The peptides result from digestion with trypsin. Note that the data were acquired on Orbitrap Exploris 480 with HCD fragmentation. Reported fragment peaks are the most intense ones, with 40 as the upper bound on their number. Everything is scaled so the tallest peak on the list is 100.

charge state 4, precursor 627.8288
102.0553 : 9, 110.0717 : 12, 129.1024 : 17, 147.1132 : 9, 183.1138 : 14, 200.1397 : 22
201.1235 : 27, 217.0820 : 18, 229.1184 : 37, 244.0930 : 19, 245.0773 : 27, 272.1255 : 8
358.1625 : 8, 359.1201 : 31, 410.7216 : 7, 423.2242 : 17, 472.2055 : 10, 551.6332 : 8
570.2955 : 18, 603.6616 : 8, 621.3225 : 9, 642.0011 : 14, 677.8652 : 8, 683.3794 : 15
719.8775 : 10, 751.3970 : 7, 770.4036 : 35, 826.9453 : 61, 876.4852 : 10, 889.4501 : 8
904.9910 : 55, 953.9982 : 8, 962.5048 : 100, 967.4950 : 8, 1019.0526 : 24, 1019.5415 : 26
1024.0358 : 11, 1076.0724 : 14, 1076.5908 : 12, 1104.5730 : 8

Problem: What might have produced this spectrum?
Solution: IDENIDGVITYRDLAHLFFEK
How sure: probable
Alternatives: IDENIDGVITYRDLAHIFFEK (unlikely)
The I/L forms fit the peaks equally well.

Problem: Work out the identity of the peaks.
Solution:
y1: 147.1132
y3: 423.2242
y4: 570.2955
y5: 683.3794
y6^2: 410.7216
y11^2: 719.8775
y12^2: 770.4036
y13^2: 826.9453
y13^3: 551.6332
y14^2: 876.4852
y15^2: 904.9910
y15^3: 603.6616
y16^2: 962.5048
y16^3: 642.0011
y17^2: 1019.0526
y18^2: 1076.0724
b2: 229.1184
b3: 358.1625
b4: 472.2055
y1-H2O: 129.1024
y16-NH3^2: 953.9982
a2: 201.1235
int DE-CO: 217.0820
int EN: 244.0930
int DE: 245.0773
int DGV: 272.1255
int DEN: 359.1201
immonium E: 102.0553
immonium H: 110.0717

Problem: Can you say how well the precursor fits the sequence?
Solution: With a calculated m/z of 627.8247, the error comes to +6.6 ppm.

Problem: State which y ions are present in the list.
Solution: y1, y3, y4, y5, y6, y11, y12, y13, y14, y15, y16, y17 and y18.